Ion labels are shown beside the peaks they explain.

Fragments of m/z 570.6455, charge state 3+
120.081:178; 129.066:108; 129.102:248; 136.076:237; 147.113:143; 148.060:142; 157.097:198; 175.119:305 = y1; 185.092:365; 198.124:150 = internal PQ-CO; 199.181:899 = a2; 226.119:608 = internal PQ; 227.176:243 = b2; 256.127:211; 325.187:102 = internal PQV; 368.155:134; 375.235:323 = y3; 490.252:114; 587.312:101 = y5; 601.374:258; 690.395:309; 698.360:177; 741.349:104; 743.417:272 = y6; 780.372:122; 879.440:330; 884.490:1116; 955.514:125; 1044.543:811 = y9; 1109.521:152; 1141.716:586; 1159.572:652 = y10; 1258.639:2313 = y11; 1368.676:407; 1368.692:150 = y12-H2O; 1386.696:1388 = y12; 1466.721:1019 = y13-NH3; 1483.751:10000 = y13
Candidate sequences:
  LLPQVDSVDRPDSLR [99%]
Modified residues: none
Molecular formula: C73H124N22O25
Calculated mass: 1708.9108 Da
Share of listed intensity explained: 77%
Bond coverage: 9 of 14
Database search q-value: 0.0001

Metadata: The sample was prepared from Arabidopsis thaliana. The sample: strain: Col-0; material: root; treatment: biotin 150 µM, 1 h; extract: streptavidin pull-down of biotinylated proteins. enzyme=trypsin. Measurements were performed with Q Exactive HF as the instrument. The peak lists were processed by MaxQuant, which moves fragments of known charge to their 1+ m/z.